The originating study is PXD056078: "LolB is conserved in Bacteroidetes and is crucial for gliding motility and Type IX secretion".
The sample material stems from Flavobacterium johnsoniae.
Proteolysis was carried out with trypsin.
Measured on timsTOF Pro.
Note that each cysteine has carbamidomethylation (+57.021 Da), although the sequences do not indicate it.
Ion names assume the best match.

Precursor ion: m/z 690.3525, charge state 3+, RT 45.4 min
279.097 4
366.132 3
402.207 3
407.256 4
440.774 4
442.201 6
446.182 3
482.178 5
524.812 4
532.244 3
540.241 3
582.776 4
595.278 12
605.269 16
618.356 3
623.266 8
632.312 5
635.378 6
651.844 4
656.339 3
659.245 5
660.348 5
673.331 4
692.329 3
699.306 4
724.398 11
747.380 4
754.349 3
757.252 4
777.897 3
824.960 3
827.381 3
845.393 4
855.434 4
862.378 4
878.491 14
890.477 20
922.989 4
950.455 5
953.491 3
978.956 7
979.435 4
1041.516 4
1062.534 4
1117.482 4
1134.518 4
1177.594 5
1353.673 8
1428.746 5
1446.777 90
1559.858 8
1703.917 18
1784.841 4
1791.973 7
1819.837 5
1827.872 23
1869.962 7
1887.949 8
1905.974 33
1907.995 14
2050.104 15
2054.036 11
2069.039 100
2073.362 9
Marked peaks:
- y5, 635.378
- y7 +DK, 878.491
- y9(2+) +GL, 524.812
- y13, 1446.777
- y14 +I, 1559.858
- y16 +GS, 1703.917
- y18 +N[Deamidated]S, 1905.974
- y18(2+), 953.491
- b2 +YN[Deamidated], 279.097
- b3 +S, 366.132
- b6 +GSI, 623.266
- y5-17, 618.356
- y18-18, 1887.949
- precursor, 2069.039
Match: YN[Deamidated]SGSIPDVSGLDKVEFLK
P(correct): 85%
Mods: deamidation on N2
Chemical formula: C93H145N21O32
Calculated mass: 2068.0365 Da
Error: -0.4 ppm
Protein: Iron complex outermembrane recepter protein (SAMN05444388_10520, A0A1M5NI94)
Organism: Flavobacterium johnsoniae
Observed mass: 2068.036 Da